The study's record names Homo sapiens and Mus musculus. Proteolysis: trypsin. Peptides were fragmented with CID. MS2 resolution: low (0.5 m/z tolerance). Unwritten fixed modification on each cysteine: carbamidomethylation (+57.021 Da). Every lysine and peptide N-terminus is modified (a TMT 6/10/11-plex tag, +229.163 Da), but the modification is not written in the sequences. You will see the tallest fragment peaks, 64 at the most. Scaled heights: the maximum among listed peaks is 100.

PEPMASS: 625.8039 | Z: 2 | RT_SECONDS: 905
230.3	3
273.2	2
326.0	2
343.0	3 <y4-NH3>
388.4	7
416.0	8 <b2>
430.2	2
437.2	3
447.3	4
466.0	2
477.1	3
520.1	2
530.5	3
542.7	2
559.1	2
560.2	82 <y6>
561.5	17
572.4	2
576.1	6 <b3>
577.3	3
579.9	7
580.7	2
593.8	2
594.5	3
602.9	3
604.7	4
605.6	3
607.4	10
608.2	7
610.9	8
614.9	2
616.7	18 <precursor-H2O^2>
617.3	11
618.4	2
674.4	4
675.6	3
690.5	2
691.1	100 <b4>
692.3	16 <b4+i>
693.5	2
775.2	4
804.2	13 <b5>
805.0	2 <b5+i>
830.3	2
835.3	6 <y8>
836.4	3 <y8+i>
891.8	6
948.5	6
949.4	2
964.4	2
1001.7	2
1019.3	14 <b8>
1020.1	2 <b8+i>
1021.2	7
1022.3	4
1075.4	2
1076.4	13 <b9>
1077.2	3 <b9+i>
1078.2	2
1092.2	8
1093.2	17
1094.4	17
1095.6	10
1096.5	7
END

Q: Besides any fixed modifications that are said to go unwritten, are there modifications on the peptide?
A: None to report.

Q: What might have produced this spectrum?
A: GECDISGAGR
Certainty: confident, 99%